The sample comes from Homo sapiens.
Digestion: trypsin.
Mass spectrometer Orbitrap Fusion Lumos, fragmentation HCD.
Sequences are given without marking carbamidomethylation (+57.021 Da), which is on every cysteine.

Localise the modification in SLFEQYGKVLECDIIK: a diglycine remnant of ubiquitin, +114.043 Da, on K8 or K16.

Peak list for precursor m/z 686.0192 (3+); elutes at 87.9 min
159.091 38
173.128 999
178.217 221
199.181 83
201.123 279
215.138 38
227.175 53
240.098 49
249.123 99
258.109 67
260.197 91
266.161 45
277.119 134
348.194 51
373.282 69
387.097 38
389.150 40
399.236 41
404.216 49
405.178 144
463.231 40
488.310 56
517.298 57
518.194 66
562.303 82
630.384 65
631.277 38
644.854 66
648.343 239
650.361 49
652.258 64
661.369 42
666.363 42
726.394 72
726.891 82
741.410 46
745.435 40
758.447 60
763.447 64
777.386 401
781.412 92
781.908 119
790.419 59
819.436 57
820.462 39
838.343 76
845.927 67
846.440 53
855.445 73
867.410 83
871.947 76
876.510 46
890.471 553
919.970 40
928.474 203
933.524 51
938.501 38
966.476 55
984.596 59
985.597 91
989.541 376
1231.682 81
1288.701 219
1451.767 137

The site of modification is K8; the peptide is SLFEQYGK(gg)VLECDIIK. A fit to y(6) at 777.386, y(7) at 890.471 and y(8) at 989.541 is obtained with K8 and not with K16.

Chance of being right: 0.99
Assignments: y(2) at 260.197; y(3) at 373.282; y(4) at 488.310; y(5) at 648.343; y(6) at 777.386; y(7) at 890.471; y(8) at 989.541; y(9) at 1231.682; y(10) at 1288.701; y(10)²⁺ at 644.854; y(11) at 1451.767; y(11)²⁺ at 726.394; y(12)²⁺ at 790.419; y(14)²⁺ at 928.474; b(2) at 201.123; b(3) at 348.194; y(12)-H2O²⁺ at 781.412; y(12)-NH3²⁺ at 781.908; y(13)-H2O²⁺ at 845.927; a(2) at 173.128; II-CO internal at 199.181; II internal at 227.175; EQ-H2O internal at 240.098; FE-CO internal at 249.123; EQ internal at 258.109; FE internal at 277.119; CDI internal at 389.150; GK(gg)V internal at 399.236; FEQ internal at 405.178; YGK(gg) internal at 463.231; LECD internal at 518.194; YGK(gg)V internal at 562.303; y(11)²⁺ M+1 at 726.891